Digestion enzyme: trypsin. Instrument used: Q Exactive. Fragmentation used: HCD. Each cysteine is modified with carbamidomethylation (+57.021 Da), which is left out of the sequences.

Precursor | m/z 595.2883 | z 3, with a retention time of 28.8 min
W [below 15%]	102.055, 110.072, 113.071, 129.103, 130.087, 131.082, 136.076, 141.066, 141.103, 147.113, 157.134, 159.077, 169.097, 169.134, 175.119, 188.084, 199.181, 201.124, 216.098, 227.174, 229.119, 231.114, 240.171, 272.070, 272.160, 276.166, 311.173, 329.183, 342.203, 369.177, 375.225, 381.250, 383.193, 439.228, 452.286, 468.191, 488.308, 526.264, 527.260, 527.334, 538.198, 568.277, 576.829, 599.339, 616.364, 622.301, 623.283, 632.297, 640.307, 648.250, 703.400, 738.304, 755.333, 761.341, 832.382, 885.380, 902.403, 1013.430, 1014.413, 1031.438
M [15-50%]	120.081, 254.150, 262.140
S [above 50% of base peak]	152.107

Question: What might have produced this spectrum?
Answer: GTLIDGK(cr)EFDNSYTR
Assignment confidence: secure

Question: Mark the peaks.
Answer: 254.15: b3-H2O, 120.08: imm F, 369.18: DGK(cr) internal, 640.31: y5, 902.40: y7, 755.33: y6, 175.12: y1, 526.26: y4, 1031.44: y8, 276.17: y2, 439.23: y3, 272.16: b3, 136.08: imm Y, 159.08: b2, 102.06: imm E, 1013.43: y8-H2O, 1014.41: y8-NH3, 623.28: y5-NH3, 383.19: GK(cr)E internal, 131.08: a2, 738.30: y6-NH3, 141.07: b2-H2O, 622.30: y5-H2O, 342.20: LID internal, 885.38: y7-NH3

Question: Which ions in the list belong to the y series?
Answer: y1, y2, y3, y4, y5, y6, y7 and y8.

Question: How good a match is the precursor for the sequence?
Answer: The m/z should be 595.2881 in theory, so the error is +0.4 ppm.